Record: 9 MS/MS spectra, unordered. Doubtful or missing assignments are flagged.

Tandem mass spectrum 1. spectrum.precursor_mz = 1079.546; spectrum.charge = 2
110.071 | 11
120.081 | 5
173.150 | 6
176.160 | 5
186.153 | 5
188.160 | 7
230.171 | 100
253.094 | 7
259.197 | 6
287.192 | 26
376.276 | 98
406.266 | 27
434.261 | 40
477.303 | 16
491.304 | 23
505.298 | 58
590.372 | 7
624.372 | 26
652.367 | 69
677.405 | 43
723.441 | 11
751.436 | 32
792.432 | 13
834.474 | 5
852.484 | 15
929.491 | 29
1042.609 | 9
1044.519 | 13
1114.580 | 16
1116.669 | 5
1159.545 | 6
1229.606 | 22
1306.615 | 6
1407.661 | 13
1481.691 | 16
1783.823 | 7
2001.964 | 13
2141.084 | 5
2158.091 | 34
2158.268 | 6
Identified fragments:
mz,ion
376.28,y1
491.30,y2
590.37,y3
677.41,y4
792.43,y5
929.49,y6
1044.52,y7
1159.55,y8
1306.62,y9
1407.66,y10
287.19,b1
434.26,b2
505.30,b3
652.37,b4
751.44,b5
852.48,b6
1114.58,b8
1229.61,b9
1481.69,b11
834.47,b6-H2O
259.20,a1
406.27,a2
477.30,a3
624.37,a4
723.44,a5
2158.09,precursor
253.09,internal-DH
110.07,imm H
120.08,imm F
230.17,intact tag
Hits: {"[+229.1629]-GFAFVTFDDHDSVDK[+229.1629]": "99%"}
Measured neutral mass: 2157.077 Da

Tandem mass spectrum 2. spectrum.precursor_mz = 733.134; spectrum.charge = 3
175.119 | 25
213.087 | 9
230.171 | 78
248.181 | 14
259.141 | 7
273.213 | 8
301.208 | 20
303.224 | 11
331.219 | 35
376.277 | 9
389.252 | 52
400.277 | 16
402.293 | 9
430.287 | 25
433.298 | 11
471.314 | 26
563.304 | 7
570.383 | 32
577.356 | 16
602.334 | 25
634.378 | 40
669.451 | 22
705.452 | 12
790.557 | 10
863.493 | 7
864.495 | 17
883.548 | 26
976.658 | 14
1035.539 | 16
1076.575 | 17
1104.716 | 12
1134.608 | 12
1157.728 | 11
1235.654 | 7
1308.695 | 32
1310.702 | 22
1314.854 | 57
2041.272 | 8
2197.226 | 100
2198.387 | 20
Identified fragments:
mz,ion
376.28,y1
433.30,y2
790.56,y3
976.66,y5
1104.72,y6
1314.85,y8
301.21,b1
400.28,b2
471.31,b3
570.38,b4
669.45,b5
883.55,b7
273.21,a1
230.17,intact tag
Hits: {"[+229.1629]-AVAVVVDPIQSVK[+229.1629]GK[+229.1629]": "99%"}
Measured neutral mass: 2196.380 Da

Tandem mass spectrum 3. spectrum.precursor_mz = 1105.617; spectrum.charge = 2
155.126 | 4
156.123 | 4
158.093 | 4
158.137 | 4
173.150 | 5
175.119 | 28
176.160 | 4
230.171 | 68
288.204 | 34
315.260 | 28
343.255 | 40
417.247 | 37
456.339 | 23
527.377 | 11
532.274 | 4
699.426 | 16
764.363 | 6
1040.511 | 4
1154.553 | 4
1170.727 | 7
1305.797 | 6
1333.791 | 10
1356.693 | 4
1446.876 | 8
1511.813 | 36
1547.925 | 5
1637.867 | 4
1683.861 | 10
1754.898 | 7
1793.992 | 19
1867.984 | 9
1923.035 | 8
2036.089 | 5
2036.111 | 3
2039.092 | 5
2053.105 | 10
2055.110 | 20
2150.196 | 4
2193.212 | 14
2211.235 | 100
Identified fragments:
mz,ion
175.12,y1
288.20,y2
417.25,y3
532.27,y4
764.36,y6
1040.51,y8
1154.55,y9
1511.81,y10
1683.86,y12
1754.90,y13
1867.98,y14
343.26,b1
456.34,b2
527.38,b3
699.43,b5
1170.73,b7
1333.79,b8
1446.88,b9
1547.93,b10
1793.99,b12
1923.04,b13
2036.11,b14
158.09,y1-NH3
315.26,a1
1305.80,a8
230.17,intact tag
Hits: {"[+229.1629]-ILAGDK[+229.1629]NYITMDELR": "99%"}
Measured neutral mass: 2209.219 Da

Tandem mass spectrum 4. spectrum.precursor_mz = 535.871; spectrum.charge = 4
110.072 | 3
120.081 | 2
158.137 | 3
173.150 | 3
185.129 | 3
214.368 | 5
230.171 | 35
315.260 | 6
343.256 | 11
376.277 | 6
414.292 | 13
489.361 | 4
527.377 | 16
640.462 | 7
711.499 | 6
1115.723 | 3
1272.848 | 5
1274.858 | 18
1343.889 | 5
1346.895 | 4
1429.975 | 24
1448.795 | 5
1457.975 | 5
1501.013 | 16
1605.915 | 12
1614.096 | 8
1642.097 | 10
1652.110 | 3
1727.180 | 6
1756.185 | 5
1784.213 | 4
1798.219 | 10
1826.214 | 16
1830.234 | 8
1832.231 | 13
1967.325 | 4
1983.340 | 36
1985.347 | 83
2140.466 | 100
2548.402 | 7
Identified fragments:
mz,ion
376.28,y1
489.36,y2
1429.98,y6
1501.01,y7
1614.10,y8
1727.18,y9
1798.22,y10
343.26,b1
414.29,b2
527.38,b3
640.46,b4
711.50,b5
1652.11,b9
315.26,a1
2140.47,precursor
230.17,intact tag
Hits: {"[+229.1629]-LALIAPK[+229.1629]K[+229.1629]ELK[+229.1629]": "99%"}
Measured neutral mass: 2139.455 Da

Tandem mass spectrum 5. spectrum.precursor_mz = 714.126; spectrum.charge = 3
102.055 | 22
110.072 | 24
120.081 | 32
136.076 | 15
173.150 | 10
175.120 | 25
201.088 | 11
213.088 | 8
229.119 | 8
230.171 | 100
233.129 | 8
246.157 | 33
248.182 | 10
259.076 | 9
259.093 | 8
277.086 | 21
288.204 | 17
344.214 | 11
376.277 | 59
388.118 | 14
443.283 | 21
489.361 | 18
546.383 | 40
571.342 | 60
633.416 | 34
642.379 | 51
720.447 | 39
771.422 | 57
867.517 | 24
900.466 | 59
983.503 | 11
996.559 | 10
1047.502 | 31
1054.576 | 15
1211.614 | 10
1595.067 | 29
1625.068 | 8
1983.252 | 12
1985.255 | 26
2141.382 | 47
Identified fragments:
mz,ion
175.12,y1
288.20,y2
1625.07,b8
102.06,imm E
230.17,intact tag
Hits: {"[+229.1629]-VEK[+229.1629]LK[+229.1629]PLEVELR": "90%"}
Measured neutral mass: 2139.356 Da

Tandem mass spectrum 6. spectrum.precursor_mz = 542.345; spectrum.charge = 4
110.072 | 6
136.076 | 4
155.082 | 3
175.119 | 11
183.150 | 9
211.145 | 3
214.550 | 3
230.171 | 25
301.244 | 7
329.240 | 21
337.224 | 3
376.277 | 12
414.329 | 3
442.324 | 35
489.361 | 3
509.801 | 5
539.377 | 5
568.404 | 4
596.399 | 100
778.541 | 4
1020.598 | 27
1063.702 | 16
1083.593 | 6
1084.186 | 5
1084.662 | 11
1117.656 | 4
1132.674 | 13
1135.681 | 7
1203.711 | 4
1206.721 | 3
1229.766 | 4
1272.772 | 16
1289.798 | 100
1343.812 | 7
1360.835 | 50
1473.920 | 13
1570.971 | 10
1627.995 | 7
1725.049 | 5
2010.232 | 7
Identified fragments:
mz,ion
175.12,y1
1063.70,y5
1289.80,y7
1360.84,y8
1473.92,y9
1570.97,y10
1628.00,y11
1725.05,y12
329.24,b1
442.32,b2
539.38,b3
596.40,b4
1272.77,y7-NH3
1343.81,y8-NH3
301.24,a1
414.33,a2
568.40,a4
155.08,internal-PG
183.15,internal-LP-CO
211.15,internal-LP
230.17,intact tag
Hits: {"[+229.1629]-VLPGPIAPESSK[+229.1629]K[+229.1629]R": "99%"}
Measured neutral mass: 2165.351 Da

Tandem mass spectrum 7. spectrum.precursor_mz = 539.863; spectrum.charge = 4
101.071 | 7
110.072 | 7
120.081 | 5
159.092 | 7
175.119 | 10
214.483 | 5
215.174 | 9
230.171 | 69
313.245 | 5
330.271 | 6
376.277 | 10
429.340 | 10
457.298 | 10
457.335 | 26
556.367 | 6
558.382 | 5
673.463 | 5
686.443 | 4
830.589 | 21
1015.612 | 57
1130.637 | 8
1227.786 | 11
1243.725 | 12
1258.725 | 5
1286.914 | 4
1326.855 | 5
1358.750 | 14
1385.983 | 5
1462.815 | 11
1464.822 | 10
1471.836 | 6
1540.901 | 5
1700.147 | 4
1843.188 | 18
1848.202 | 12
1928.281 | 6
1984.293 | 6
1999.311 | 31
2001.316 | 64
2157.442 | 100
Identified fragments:
mz,ion
376.28,y1
830.59,y3
1286.91,y5
1385.98,y6
1700.15,y9
457.30,b3
556.37,b4
1227.79,b8
1326.86,b9
101.07,imm Q
230.17,intact tag
Hits: {"[+229.1629]-GGIVSQVK[+229.1629]VPK[+229.1629]K[+229.1629]": "90%"}
Measured neutral mass: 2155.423 Da

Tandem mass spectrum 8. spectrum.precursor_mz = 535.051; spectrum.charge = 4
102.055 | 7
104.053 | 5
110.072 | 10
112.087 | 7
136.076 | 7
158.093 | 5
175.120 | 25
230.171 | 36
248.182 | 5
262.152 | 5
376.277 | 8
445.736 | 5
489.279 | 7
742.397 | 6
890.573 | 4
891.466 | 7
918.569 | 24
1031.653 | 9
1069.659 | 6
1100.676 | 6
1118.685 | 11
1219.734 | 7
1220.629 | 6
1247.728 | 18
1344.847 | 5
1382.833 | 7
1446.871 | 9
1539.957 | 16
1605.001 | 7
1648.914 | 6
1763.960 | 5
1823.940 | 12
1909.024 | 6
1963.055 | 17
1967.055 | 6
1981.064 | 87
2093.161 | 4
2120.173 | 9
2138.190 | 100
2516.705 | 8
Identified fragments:
mz,ion
175.12,y1
262.15,y2
489.28,y4
445.74,y7²⁺
918.57,b4
1031.65,b5
1118.69,b6
1247.73,b7
1648.91,b10
158.09,y1-NH3
742.40,y6-NH3
1100.68,b6-H2O
890.57,a4
1219.73,a7
102.06,imm E
104.05,imm M
112.09,imm R-NH3
230.17,intact tag
Hits: {"[+229.1629]-TK[+229.1629]TEISEMNRNISR": "99%"}
Measured neutral mass: 2136.175 Da

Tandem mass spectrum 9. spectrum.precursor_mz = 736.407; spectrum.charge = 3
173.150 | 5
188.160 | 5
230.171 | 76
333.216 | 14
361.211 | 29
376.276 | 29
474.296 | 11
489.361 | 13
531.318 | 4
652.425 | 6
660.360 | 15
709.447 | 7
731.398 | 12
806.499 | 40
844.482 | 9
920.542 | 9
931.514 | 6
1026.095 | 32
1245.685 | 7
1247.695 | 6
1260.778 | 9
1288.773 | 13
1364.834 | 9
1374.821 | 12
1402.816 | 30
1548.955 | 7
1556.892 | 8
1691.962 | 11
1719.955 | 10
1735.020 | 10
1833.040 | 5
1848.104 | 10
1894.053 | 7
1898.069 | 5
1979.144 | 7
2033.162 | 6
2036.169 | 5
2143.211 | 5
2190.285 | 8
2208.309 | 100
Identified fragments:
mz,ion
230.17,intact tag
Hits: {"[+229.1629]-QTLM[+15.9949]WSATWPK[+229.1629]EVR": "60%", "[+229.1629]-ALERRISEM[+15.9949]EEELK[+229.1629]": "15%"}
Measured neutral mass: 2206.199 Da

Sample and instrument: The sample comes from Homo sapiens. Digestion protease: trypsin. MS/MS acquired on Q Exactive HF-X. Fragments with a clear isotope pattern were recalculated as singly charged ions.